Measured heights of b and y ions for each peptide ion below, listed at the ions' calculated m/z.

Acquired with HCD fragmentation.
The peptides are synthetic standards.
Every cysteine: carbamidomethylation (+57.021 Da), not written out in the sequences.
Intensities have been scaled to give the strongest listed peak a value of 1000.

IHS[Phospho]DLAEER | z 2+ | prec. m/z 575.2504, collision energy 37
peak 899.351 190 = y7
peak 732.352 390 = y6
peak 717.297 20 = b6
peak 646.260 20 = b5
peak 617.325 550 = y5
peak 533.176 90 = b4
peak 518.708 1000 = y8++
peak 504.241 240 = y4
peak 433.204 90 = y3
peak 418.149 20 = b3
peak 304.162 580 = y2
peak 251.150 840 = b2
peak 175.119 310 = y1

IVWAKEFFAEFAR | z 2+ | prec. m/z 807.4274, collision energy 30
peak 1401.695 250 = y11
peak 1221.630 10 = b10
peak 1215.616 390 = y10
peak 1144.579 480 = y9
peak 1021.551 10 = b8
peak 1016.484 760 = y8
peak 887.441 500 = y7
peak 874.482 40 = b7
peak 750.885 250 = y12++
peak 740.373 270 = y6
peak 727.414 130 = b6
peak 701.351 1000 = y11++
peak 608.311 220 = y10++
peak 598.371 30 = b5
peak 593.304 180 = y5
peak 572.793 360 = y9++
peak 522.267 80 = y4
peak 470.276 240 = b4
peak 399.239 400 = b3
peak 393.224 130 = y3
peak 246.156 40 = y2
peak 213.160 260 = b2
peak 175.119 90 = y1

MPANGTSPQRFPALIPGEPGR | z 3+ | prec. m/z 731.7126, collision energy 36
peak 1468.737 20 = b14
peak 1355.652 20 = b13
peak 1153.636 70 = y11
peak 1040.494 30 = b10
peak 1031.545 200 = y20++
peak 1006.568 190 = y10
peak 983.019 410 = y19++
peak 981.499 10 = b19++
peak 947.500 390 = y18++
peak 909.515 50 = y9
peak 890.479 280 = y17++
peak 861.968 110 = y16++
peak 838.478 80 = y8
peak 811.444 140 = y15++
peak 767.928 170 = y14++
peak 725.394 120 = y7
peak 678.330 30 = b13++
peak 612.310 1000 = y6
peak 594.285 40 = b11++
peak 520.751 40 = b10++
peak 515.257 140 = y5
peak 458.236 20 = y4
peak 414.181 30 = b4
peak 329.193 590 = y3
peak 306.659 190 = y6++
peak 300.138 180 = b3
peak 229.101 80 = b2
peak 175.119 140 = y1

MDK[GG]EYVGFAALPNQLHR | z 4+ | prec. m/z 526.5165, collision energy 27
peak 1019.574 30 = y9
peak 948.537 70 = y8
peak 937.408 110 = b7
peak 880.387 70 = b6
peak 877.500 100 = y7
peak 781.319 310 = b5
peak 764.416 1000 = y6
peak 743.402 20 = y13++
peak 667.363 70 = y5
peak 661.870 40 = y12++
peak 619.664 20 = y15+++
peak 618.255 50 = b4
peak 612.336 410 = y11++
peak 583.825 140 = y10++
peak 553.320 30 = y4
peak 510.291 360 = y9++
peak 489.213 20 = b3
peak 474.772 200 = y8++
peak 469.208 20 = b7++
peak 440.697 20 = b6++
peak 439.254 200 = y7++
peak 425.262 50 = y3
peak 391.163 20 = b5++
peak 389.552 50 = y10+++
peak 382.712 660 = y6++
peak 312.178 60 = y2
peak 293.172 10 = y7+++
peak 247.075 40 = b2
peak 175.119 50 = y1

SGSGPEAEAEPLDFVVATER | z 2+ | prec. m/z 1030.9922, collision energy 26
peak 1675.817 10 = y15
peak 1585.738 20 = b16
peak 1546.775 110 = y14
peak 1486.670 20 = b15
peak 1475.738 220 = y13
peak 1387.601 10 = b14
peak 1346.695 340 = y12
peak 1275.658 240 = y11
peak 1240.533 10 = b13
peak 1146.615 1000 = y10
peak 1125.506 10 = b12
peak 1049.563 30 = y9
peak 958.965 20 = y18++
peak 936.479 60 = y8
peak 915.369 250 = b10
peak 886.939 110 = y16++
peak 821.452 140 = y7
peak 786.326 110 = b9
peak 715.289 160 = b8
peak 674.383 70 = y6
peak 586.247 130 = b7
peak 575.315 170 = y5
peak 515.210 70 = b6
peak 476.246 220 = y4
peak 405.209 90 = y3
peak 386.167 10 = b5
peak 304.162 40 = y2
peak 289.114 10 = b4
peak 175.119 50 = y1